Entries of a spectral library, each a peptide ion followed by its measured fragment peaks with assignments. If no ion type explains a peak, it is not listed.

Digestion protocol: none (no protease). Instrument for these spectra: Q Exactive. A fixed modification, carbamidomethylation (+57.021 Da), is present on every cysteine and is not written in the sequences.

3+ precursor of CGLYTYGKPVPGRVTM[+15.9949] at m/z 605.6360
169.134/24% = int(PV-CO)
186.124/36% = int(GK)
190.065/9% = a2+
197.129/8% = int(PV)
218.059/43% = b2+
237.123/13% = int(YT-CO)
247.108/5% = int(YT-H2O)
265.119/10% = int(YT)
303.149/10% = a3+
313.133/4% = b3-H2O+
331.143/55% = b3+
338.676/11% = y6++
349.187/11% = int(YGK)
577.241/5% = b5-H2O+
579.291/5% = y5+
610.826/5% = y11++
612.347/40% = y6-CH4SO+
661.351/5% = y12++
676.345/86% = y6+
742.883/5% = y13++
808.468/63% = y8-CH4SO+
854.456/6% = y8-H2O+
872.467/100% = y8+
993.588/4% = y10-CH4SO+
1057.583/6% = y10+
ID confidence: 99%

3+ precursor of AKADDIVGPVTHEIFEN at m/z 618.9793
169.134/34% = int(PV-CO)
197.129/21% = int(PV)
200.140/39% = b2+
244.093/77% = y2-H2O+
249.124/42% = int(FE-CO)
267.109/25% = int(HE)
277.119/34% = int(FE)
302.098/21% = int(ADD)
368.157/32% = int(THE)
386.204/30% = b4+
415.183/29% = int(ADDI)
481.241/21% = int(THEI)
483.219/24% = b5-H2O+
501.229/48% = b5+
564.278/28% = int(PVTHE)
586.320/20% = a6+
602.820/35% = b12++
614.314/76% = b6+
667.339/100% = b13++
713.384/39% = b7+
723.883/39% = b14++
770.412/16% = b8+
1067.576/24% = b11+
ID confidence: 99%

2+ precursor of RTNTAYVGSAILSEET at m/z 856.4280
183.113/8% = int(LS-H2O)
189.087/9% = int(SE-CO)
201.123/6% = int(LS)
217.082/20% = int(SE)
231.097/44% = y2-H2O+
249.108/22% = y2+
259.093/20% = int(EE)
346.124/22% = int(SEE)
447.171/18% = y4-H2O+
466.734/21% = b9-H2O++
502.252/39% = b10-H2O++
511.262/7% = b10++
544.282/11% = b5+
679.354/10% = a6+
707.350/48% = b6+
778.419/33% = a7+
806.416/29% = b7+
863.438/8% = b8+
932.460/27% = b9-H2O+
993.509/20% = a10+
1021.509/100% = b10+
1106.600/62% = a11+
1134.592/83% = b11+
1219.681/38% = a12+
1247.675/77% = b12+
1334.705/8% = b13+
1463.746/11% = b14+
ID confidence: 99%

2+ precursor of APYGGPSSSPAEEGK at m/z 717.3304
141.102/47% = a2+
147.113/3% = y1+
157.098/4% = int(PS-CO)
169.097/49% = b2+
185.093/5% = int(PS)
204.135/36% = y2+
233.128/35% = int(PY-CO)
261.123/20% = int(PY)
278.115/4% = int(YGG)
314.150/6% = b3-H2O+
315.166/15% = y3-H2O+
318.145/15% = int(PYG)
332.160/9% = b3+
375.168/8% = int(PYGG)
389.182/22% = b4+
418.209/8% = a5+
427.183/6% = int(PAEE)
444.210/5% = y4-H2O+
446.205/16% = b5+
462.222/12% = y4+
494.732/5% = y10++
630.312/60% = y6+
681.812/47% = y14++
786.340/6% = b9-H2O+
804.375/28% = y8+
891.410/7% = y9+
988.460/70% = y10+
1045.480/47% = y11+
1102.500/100% = y12+
1265.568/34% = y13+
ID confidence: 99%